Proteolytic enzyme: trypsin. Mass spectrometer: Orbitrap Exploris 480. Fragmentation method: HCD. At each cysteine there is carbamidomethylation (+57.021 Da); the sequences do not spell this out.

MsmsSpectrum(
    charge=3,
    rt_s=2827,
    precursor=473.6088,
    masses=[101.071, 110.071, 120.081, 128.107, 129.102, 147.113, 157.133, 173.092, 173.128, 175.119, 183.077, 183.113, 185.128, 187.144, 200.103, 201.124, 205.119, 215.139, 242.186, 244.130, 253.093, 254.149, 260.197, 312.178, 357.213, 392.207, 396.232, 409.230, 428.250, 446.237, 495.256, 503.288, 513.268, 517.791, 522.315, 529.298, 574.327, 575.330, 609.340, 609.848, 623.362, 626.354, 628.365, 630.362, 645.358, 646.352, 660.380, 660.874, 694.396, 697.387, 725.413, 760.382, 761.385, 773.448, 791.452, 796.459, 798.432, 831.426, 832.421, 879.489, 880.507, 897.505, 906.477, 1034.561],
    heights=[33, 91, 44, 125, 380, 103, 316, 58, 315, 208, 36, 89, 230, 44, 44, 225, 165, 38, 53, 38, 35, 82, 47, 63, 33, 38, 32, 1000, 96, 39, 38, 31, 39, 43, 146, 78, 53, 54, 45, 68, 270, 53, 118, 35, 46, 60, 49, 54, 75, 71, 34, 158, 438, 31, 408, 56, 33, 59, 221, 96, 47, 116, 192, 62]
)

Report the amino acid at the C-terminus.
Arginine, i.e. R.

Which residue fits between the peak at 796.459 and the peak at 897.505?
Taking the difference yields 101.046, in agreement with threonine (T), residue mass 101.048.

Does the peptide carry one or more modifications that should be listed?
None.

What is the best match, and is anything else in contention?
  VTAIKDPATLPHR, 99%

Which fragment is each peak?
- y3, 409.230
- y7, 791.452
- int. AI-CO, 157.133
- a2, 173.128
- y5, 623.362
- int. AI, 185.128
- b2, 201.124
- y1, 175.119
- y8, 906.477
- y3++, 205.119
- y4, 522.315
- b6, 628.365
- b9, 897.505
- int. AIKD, 428.250
- b9-H2O, 879.489
- immonium H, 110.071
- b2-H2O, 183.113
- b3-H2O, 254.149
- y6, 694.396
- y11++, 609.848
- y2, 312.178
- y9, 1034.561
- int. TA, 173.092
- b8, 796.459
- int. IK, 242.186
- y10++, 574.327
- y12++, 660.380
- int. TL-CO, 187.144
- y9++, 517.791
- int. KD, 244.130
- y3-NH3, 392.207
- int. TL, 215.139
- b7, 725.413
- int. IKD, 357.213
- y7++, 396.232
- y7-H2O, 773.448

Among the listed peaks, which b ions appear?
b2, b6, b7, b8 and b9.

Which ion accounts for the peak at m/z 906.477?
mz=906.477; ion=y8; description=the last 8 residues (DPATLPHR), charge 1+

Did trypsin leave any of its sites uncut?
1 in total, after K5.